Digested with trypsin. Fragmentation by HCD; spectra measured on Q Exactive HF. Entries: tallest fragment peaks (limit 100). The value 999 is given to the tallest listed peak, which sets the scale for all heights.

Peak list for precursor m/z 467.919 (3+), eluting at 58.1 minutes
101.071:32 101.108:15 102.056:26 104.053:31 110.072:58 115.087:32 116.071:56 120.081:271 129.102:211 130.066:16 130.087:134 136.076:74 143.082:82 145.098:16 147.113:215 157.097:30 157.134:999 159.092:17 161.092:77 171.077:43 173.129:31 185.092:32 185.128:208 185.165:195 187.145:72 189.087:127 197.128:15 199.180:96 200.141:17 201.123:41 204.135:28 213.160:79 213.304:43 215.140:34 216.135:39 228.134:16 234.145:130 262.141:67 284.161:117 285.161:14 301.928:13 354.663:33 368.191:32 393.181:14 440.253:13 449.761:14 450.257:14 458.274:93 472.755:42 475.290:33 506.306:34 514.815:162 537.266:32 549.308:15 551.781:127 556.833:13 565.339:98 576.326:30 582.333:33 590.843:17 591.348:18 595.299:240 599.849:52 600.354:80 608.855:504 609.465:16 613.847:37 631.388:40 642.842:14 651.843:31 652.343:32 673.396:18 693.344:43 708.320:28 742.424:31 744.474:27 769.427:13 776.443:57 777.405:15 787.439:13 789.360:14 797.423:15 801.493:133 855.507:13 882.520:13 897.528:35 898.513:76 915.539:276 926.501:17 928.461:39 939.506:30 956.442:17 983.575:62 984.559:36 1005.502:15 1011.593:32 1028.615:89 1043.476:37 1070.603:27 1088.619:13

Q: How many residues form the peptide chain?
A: 12 residues in total.

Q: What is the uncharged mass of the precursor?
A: It comes to 1400.735 Da, via (m/z − 1.00728) × 3.

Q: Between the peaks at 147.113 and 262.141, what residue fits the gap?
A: With a residue mass of 115.027, aspartate (D) matches the gap of 115.028.

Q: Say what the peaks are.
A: y1 at 147.113, y2 at 262.141, y3 at 393.181, y6 at 777.405, y8 at 1005.502, y9(2+) at 551.781, y9(3+) at 368.191, y10(2+) at 595.299, y11(2+) at 651.843, b2 at 213.160, y1-18 at 129.102, y1-17 at 130.087, y11-18(2+) at 642.842, a2 at 185.165, K immonium at 101.108, E immonium at 102.056, M immonium at 104.053, y11(2+) 13C at 652.343

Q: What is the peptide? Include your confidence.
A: VLSPLDREVMDK (0.99)
Likely co-fragmented peptide: AISTLNGLRLQSK (3+), giving b2 at 185.128, y2 at 234.145, y4 at 475.290, y5 at 631.388, y6 at 744.474, y7 at 801.493, y8 at 915.539